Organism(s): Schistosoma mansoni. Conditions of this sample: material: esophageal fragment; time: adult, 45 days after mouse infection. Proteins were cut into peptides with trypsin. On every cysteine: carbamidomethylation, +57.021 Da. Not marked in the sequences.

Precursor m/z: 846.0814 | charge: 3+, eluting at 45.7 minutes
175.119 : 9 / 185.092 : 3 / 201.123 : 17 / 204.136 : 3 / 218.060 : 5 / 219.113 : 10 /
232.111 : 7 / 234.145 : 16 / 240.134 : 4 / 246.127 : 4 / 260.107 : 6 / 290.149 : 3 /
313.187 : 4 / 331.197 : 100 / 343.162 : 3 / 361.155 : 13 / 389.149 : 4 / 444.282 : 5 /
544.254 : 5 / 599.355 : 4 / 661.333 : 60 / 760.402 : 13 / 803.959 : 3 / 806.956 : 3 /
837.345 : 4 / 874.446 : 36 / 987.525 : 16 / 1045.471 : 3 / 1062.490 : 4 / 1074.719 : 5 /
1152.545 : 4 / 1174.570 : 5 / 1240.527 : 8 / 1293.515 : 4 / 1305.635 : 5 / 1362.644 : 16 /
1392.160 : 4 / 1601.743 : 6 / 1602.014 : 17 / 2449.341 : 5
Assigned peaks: y2 +SK (234.15), y3 +P (331.20), y4 +I (444.28), y6 +GC (661.33), y7 +V (760.40), y8 +N (874.45), y9 +L (987.53), y12 +GTC (1305.64), y13 +G (1362.64), b2 +TV (201.12), b3 +C (361.16), b10 (1174.57), y3-H2O (313.19), int PS (185.09), int GC (218.06), int VC-CO (232.11), int VC (260.11), int CVE (389.15)
Peptide: TVCVEKNETLGGTCLNVGCIPSK - 0.99
Mods: only the fixed ones | Molecular formula: C104H178N30O37S3 | Precursor error: +3.6 ppm | Bond coverage: 11 of 22 | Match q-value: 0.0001 | Source protein: Dihydrolipoyl dehydrogenase (G4VCN8) | Protein positions: 55-77 | Taxon: Schistosoma mansoni | Observed mass: 2535.222 Da